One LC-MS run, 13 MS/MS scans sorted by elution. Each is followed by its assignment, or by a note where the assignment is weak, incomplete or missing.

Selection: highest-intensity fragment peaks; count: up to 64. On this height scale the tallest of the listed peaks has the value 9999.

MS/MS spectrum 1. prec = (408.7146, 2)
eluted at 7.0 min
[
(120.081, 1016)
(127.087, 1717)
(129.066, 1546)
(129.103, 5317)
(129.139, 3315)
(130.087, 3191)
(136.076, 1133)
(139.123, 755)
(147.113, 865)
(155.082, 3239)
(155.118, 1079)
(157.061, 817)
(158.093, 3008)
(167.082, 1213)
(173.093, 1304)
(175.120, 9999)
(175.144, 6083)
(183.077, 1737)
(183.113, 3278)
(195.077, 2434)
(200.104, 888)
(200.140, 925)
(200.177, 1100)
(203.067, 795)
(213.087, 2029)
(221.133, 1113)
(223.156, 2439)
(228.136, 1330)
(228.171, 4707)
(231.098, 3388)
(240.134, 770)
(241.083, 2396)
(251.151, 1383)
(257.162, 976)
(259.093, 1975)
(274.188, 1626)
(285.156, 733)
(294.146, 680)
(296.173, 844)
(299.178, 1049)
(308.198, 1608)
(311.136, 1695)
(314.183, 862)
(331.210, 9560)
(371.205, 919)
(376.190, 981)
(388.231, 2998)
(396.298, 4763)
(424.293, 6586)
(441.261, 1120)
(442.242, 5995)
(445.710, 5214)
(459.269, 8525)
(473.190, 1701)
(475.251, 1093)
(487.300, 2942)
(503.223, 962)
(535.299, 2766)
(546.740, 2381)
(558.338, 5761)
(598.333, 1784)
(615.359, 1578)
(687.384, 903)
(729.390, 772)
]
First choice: EEVQGVR (0.99)
Formula: C33H57N11O13; Bonds covered: 6 of 6; Taxon: Homo sapiens; Observed mass: 815.415 Da
Fragment assignments:
y1-NH3 158.093
y1 175.120
a2 231.098
b2-H2O 241.083
y2-NH3 257.162
b2 259.093
y2 274.188
internal VQG 285.156
y3-NH3 314.183
y3 331.210
y4-H2O 441.261
y4-NH3 442.242
y4 459.269
y5 558.338
y6 687.384

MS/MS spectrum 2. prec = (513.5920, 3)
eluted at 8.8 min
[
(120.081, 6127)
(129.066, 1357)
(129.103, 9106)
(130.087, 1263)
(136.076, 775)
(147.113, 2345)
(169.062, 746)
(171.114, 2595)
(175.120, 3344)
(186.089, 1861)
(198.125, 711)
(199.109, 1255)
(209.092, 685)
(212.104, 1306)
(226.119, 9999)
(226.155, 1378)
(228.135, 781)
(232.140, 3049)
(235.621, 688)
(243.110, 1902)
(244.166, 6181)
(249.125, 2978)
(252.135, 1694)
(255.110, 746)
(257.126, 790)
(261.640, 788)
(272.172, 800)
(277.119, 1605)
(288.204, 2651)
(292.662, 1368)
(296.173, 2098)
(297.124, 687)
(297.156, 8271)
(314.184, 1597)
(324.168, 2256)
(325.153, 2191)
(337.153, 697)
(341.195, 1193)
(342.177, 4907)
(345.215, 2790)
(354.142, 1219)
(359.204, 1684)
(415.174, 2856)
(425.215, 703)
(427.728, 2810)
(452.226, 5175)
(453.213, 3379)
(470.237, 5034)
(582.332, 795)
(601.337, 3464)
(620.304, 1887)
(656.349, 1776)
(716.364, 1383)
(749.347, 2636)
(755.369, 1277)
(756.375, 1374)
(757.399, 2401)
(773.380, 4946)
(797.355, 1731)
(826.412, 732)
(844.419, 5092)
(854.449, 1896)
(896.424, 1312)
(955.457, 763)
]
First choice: QGGVQPQAGDGAQTPK (0.99)
Formula: C63H103N21O24; Bonds covered: 11 of 15; Taxon: Homo sapiens; Observed mass: 1537.754 Da
Fragment assignments:
y1-H2O 129.103
y1-NH3 130.087
y1 147.113
b2-NH3 169.062
b2 186.089
y2-H2O 226.155
y4-H2O^2+ 228.135
b3 243.110
y2 244.166
internal QAG 257.126
internal PQA 297.156
a4 314.184
b4-H2O 324.168
b4-NH3 325.153
b4 342.177
y3 345.215
internal QPQA 425.215
b5-H2O 452.226
b5-NH3 453.213
b5 470.237
y6 601.337
y7 716.364
y8-H2O 755.369
y8 773.380
y9-H2O 826.412
y9 844.419
y10-NH3 955.457

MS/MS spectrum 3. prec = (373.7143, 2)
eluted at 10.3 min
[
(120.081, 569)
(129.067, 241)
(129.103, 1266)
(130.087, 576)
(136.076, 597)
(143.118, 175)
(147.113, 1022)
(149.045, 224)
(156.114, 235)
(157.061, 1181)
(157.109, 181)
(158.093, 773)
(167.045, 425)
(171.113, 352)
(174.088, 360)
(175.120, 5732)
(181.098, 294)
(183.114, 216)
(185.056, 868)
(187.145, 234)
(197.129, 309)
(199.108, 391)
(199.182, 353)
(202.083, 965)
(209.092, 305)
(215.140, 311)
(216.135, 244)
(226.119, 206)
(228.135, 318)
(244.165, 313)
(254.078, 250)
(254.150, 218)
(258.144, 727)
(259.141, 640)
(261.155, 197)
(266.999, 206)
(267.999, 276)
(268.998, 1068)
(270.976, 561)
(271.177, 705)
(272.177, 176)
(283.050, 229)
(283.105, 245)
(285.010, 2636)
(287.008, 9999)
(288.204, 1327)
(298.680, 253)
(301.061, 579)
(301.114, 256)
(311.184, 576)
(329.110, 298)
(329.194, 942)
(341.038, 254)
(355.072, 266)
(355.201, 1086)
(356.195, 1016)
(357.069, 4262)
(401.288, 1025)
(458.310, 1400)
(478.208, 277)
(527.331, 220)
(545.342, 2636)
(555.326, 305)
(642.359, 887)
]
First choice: SNSGLIR (0.90)
Formula: C30H55N11O11; Bonds covered: 5 of 6; Taxon: Homo sapiens; Observed mass: 745.414 Da
Fragment assignments:
y1-H2O 157.109
y1-NH3 158.093
a2 174.088
y1 175.120
b2-NH3 185.056
b2 202.083
internal SGL 258.144
y2-NH3 271.177
y2 288.204
b4-NH3 329.110
y3 401.288
y4 458.310
y5-H2O 527.331
y5 545.342
y6-NH3 642.359

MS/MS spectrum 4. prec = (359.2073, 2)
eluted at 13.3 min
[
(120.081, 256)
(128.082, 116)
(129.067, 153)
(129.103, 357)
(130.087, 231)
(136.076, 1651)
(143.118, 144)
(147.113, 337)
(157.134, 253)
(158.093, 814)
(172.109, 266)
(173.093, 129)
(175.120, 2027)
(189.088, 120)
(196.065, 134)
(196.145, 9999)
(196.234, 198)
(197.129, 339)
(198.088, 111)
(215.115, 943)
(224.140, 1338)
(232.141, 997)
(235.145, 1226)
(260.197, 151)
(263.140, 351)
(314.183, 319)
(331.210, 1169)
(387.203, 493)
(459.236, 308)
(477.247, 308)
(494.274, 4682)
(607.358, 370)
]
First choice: unidentified
Observed mass: 716.400 Da

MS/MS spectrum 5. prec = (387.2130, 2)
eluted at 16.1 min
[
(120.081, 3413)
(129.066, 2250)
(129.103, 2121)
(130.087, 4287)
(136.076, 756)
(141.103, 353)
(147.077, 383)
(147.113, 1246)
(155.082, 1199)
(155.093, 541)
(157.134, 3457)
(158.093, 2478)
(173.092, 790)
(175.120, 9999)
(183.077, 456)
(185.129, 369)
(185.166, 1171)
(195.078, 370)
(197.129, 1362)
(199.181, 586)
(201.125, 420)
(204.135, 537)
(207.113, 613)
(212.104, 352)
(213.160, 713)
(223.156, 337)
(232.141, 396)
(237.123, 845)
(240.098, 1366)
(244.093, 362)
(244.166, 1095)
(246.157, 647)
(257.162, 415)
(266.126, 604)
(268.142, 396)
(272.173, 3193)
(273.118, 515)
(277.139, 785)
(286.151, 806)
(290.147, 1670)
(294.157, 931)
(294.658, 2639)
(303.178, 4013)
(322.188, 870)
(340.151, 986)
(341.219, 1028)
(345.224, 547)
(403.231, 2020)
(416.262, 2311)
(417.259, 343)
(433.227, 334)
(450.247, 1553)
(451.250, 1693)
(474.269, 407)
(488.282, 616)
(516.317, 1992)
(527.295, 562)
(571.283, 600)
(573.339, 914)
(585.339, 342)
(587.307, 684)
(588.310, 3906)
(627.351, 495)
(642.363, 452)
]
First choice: EAGLDLR (0.75); or EAGLLDR (0.20)
These differ by one swap of neighbours.
Observed mass: 772.411 Da
Fragment assignments (best match):
y1-NH3 158.093
a2 173.092
y1 175.120
b2-H2O 183.077
b3-H2O 240.098
y3 403.231
y4 516.317
y5 573.339
y6-NH3 627.351

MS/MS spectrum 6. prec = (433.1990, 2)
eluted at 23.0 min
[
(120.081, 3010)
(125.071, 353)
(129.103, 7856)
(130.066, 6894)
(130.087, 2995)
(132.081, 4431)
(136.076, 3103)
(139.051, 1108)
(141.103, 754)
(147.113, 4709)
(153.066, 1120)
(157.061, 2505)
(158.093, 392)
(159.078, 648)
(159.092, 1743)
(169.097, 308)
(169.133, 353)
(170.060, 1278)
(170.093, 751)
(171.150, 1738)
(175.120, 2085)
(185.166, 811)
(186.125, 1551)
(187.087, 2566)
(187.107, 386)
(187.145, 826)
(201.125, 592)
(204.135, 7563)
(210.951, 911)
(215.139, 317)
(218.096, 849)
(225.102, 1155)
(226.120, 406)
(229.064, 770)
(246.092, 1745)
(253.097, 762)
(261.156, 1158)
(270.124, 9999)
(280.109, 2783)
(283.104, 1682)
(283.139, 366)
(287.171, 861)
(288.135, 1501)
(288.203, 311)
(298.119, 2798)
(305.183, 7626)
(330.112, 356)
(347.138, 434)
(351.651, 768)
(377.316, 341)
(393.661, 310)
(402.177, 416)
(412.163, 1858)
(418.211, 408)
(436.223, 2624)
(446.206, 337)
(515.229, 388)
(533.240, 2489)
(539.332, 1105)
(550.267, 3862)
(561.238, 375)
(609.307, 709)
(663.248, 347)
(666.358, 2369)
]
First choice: EWNMTGK (0.95)
Formula: C37H56N10O12S; Bonds covered: 5 of 6; Taxon: Homo sapiens; Observed mass: 864.383 Da
Fragment assignments:
y1-H2O 129.103
y1-NH3 130.087
y1 147.113
imm W 159.092
y2-H2O 186.125
y2-NH3 187.107
y2 204.135
y3-H2O 287.171
a2 288.135
b2-H2O 298.119
y3 305.183
internal NMT 347.138
a3 402.177
b3-H2O 412.163
y4-H2O 418.211
y4 436.223
y5-NH3 533.240
y5 550.267

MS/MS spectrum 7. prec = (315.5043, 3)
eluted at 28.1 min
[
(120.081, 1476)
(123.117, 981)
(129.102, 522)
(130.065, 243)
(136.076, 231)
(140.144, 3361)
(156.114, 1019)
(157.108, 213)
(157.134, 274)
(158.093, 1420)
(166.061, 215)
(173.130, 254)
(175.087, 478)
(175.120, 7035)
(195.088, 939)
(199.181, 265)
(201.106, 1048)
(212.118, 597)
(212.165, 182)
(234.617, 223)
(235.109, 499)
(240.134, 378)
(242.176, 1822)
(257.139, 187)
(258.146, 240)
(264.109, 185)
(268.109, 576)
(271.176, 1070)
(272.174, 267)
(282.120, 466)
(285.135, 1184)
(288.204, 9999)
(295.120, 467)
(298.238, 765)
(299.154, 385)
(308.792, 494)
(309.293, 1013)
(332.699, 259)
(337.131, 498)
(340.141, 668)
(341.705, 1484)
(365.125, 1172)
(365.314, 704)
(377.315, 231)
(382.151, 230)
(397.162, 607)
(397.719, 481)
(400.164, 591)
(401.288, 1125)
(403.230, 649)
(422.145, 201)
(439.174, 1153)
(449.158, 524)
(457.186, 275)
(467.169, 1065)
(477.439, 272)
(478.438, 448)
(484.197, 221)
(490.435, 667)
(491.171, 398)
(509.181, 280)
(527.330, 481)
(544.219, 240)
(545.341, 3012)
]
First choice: DFHGSLLR (0.99)
Formula: C42H65N13O12; Bonds covered: 6 of 7; Taxon: Homo sapiens; Observed mass: 943.491 Da
Fragment assignments:
imm F 120.081
y1-H2O 157.108
y1-NH3 158.093
y1 175.120
internal HG 195.088
a2 235.109
internal GSL-H2O 240.134
internal FH-CO 257.139
internal GSL 258.146
internal HGS-H2O 264.109
y2-NH3 271.176
internal HGS 282.120
internal FH 285.135
y2 288.204
y6-H2O^2+ 332.699
y6^2+ 341.705
b3-H2O 382.151
b3 400.164
y3 401.288
b4-H2O 439.174
b4 457.186
y5-H2O 527.330
b5 544.219
y5 545.341

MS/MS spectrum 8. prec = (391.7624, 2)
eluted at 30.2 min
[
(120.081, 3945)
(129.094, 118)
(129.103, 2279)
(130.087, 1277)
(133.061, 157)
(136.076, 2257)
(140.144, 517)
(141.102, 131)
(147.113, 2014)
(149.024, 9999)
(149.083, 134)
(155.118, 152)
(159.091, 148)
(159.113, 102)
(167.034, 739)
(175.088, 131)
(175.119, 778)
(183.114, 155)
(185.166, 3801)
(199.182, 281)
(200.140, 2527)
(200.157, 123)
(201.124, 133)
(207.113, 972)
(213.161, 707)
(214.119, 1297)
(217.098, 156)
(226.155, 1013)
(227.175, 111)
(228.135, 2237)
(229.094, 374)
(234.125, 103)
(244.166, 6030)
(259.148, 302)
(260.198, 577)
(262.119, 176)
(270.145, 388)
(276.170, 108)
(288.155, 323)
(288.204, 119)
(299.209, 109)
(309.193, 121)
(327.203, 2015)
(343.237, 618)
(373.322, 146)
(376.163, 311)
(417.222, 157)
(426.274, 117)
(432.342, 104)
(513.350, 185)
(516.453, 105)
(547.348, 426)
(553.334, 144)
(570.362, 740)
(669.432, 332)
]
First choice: LVNIVPK (0.90)
Formula: C37H67N9O9; Bonds covered: 6 of 6; Taxon: Homo sapiens; Observed mass: 781.510 Da
Fragment assignments:
y1-H2O 129.103
y1-NH3 130.087
y1 147.113
a2 185.166
b2 213.161
y2-H2O 226.155
y2 244.166
a3 299.209
b3-H2O 309.193
b3 327.203
y3 343.237
internal VNIV 426.274
y5-NH3 553.334
y5 570.362
y6 669.432

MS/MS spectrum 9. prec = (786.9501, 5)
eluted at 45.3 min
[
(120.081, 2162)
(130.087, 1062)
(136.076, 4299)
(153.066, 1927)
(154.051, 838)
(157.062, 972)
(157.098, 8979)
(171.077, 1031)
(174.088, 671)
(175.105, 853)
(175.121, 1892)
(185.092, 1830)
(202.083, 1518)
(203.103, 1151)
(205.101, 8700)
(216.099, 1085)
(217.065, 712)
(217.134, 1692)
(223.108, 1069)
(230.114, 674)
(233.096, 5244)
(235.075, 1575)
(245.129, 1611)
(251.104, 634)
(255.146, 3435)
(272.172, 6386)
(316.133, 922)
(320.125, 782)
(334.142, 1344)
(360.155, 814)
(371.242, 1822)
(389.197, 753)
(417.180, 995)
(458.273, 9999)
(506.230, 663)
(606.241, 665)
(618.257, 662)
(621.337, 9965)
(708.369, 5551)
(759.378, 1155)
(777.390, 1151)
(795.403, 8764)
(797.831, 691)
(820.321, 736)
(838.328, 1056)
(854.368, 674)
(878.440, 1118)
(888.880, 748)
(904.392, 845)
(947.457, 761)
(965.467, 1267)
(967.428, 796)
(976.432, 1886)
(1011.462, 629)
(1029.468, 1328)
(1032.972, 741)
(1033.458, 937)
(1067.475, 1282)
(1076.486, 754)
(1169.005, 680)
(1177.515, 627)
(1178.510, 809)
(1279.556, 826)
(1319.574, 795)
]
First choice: TMTTNSSDPFLNSGTYHSRDESTDSGLSM(+15.99)SSYSVPR (0.90)
Formula: C161H248N46O65S2; Bonds covered: 11 of 35; Taxon: Homo sapiens; Observed mass: 3929.714 Da
Fragment assignments:
imm F 120.081
imm Y 136.076
internal NS-CO 174.088
y1 175.121
internal TT-H2O 185.092
internal NS 202.083
internal TT 203.103
a2 205.101
internal TN 216.099
internal SM(+15.99)-H2O 217.065
internal PF-CO 217.134
internal SY-CO 223.108
b2 233.096
internal SM(+15.99) 235.075
internal PF 245.129
internal SY 251.104
y2-NH3 255.146
y2 272.172
b3-H2O 316.133
b3 334.142
internal DPF 360.155
y3 371.242
y7-H2O^2+ 389.197
b4-H2O 417.180
y4 458.273
y9-H2O^2+ 506.230
b6-H2O 618.257
y5 621.337
y6 708.369
y7-H2O 777.390
y7 795.403
b8-H2O 820.321
b8 838.328
y8-CH4SO 878.440
y9-CH4SO 965.467
y9-H2O 1011.462
y9 1029.468
b11-H2O 1177.515
b11-NH3 1178.510

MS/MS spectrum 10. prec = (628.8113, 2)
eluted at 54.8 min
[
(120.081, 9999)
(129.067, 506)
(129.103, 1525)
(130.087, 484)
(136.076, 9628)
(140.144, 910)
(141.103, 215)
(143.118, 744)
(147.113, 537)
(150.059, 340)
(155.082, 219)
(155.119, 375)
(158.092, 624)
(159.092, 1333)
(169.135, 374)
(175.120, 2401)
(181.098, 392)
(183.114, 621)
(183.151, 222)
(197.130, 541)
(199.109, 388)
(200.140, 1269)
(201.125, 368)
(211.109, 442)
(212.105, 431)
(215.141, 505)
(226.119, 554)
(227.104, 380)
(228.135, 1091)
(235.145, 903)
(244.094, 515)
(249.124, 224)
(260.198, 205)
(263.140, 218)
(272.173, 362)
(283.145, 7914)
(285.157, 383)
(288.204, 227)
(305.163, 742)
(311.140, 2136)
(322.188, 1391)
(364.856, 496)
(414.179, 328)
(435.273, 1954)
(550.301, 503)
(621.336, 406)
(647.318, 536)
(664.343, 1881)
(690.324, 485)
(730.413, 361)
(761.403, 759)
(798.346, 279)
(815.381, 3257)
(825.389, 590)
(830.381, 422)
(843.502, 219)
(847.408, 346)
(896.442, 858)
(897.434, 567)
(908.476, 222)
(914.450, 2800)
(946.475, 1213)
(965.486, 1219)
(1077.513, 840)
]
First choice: NLGFGM(+15.99)GIEFR (0.75)
Observed mass: 1255.608 Da
Fragment assignments:
imm F 120.081
y1-NH3 158.092
y1 175.120
a2 200.140
b2-NH3 211.109
b2 228.135
b3 285.157
y2-NH3 305.163
y2 322.188
y5 621.336
y7 825.389
y9-CH4SO 965.486

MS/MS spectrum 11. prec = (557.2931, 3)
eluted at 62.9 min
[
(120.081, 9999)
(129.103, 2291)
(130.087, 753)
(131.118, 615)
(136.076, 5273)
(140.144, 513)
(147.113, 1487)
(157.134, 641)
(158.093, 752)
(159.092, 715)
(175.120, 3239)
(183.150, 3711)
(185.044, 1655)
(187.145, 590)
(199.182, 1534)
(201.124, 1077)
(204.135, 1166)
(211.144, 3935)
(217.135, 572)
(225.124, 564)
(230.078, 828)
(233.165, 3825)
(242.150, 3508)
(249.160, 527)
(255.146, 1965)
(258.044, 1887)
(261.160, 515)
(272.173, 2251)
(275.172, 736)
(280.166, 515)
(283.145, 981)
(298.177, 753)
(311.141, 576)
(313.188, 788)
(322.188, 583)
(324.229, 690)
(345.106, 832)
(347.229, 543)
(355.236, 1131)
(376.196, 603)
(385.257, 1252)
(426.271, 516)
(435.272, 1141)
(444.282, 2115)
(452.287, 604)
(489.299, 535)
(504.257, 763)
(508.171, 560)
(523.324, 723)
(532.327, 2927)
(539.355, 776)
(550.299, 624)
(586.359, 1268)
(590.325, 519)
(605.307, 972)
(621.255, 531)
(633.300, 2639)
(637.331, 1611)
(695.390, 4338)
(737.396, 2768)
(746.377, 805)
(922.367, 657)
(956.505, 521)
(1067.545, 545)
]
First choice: IQLYDNDIYFIPR (0.98)
Formula: C79H116N18O22; Bonds covered: 7 of 12; Taxon: Homo sapiens; Observed mass: 1668.857 Da
Fragment assignments:
imm F 120.081
imm Y 136.076
y1-NH3 158.093
y1 175.120
b2-NH3 225.124
b2 242.150
y2-NH3 255.146
y2 272.173
internal DND 345.106
b3 355.236
y3 385.257
internal YDND 508.171
y4 532.327
y5 695.390

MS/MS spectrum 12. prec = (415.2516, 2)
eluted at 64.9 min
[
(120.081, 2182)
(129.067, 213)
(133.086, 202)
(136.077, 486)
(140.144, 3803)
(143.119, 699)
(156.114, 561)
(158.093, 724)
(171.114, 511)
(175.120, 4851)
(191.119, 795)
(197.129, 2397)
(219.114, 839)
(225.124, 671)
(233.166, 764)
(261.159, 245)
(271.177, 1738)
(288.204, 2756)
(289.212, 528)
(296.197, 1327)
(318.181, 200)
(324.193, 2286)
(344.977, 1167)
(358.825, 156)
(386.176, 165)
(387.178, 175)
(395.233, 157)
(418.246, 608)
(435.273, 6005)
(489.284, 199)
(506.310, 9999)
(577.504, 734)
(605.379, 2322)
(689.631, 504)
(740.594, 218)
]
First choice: (-17.03)-QLVAFIR (0.99)
Formula: C40H64N10O9; Bonds covered: 5 of 6; Taxon: Homo sapiens; Observed mass: 828.489 Da
Fragment assignments:
imm F 120.081
internal VA-CO 143.119
y1-NH3 158.093
internal VA 171.114
y1 175.120
internal AF-CO 191.119
a2 197.129
internal AF 219.114
b2 225.124
internal FI-CO 233.166
internal FI 261.159
y2-NH3 271.177
y2 288.204
a3 296.197
internal VAF 318.181
b3 324.193
b4 395.233
y3-NH3 418.246
y3 435.273
y4-NH3 489.284
y4 506.310
y5 605.379

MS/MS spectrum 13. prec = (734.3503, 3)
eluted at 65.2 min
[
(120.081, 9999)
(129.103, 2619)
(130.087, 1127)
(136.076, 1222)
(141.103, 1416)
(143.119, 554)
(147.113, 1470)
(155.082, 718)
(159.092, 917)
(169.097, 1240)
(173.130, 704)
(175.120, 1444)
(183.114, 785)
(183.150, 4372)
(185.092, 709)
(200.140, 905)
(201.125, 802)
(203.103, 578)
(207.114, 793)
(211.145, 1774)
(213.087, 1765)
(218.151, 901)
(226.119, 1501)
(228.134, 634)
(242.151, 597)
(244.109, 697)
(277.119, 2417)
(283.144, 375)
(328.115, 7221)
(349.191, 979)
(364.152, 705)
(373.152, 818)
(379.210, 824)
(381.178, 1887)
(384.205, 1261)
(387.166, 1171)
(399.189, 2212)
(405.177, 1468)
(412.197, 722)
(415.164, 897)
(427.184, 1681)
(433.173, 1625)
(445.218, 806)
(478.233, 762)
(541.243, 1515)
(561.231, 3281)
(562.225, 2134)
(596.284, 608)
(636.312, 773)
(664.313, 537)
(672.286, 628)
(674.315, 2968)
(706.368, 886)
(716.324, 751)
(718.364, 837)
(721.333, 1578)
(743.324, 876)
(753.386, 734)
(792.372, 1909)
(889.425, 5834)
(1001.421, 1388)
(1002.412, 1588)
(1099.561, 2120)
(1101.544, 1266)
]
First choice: none found
Observed mass: 2200.029 Da

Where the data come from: Sample from Homo sapiens. Sample conditions: strain: HEK293T; material: cells; genotype: Flag-YAP with HA-TAK1 overexpression; extract: anti-Flag immunoprecipitate (YAP). Digest: trypsin. Acquisition: HCD on LTQ Orbitrap Elite.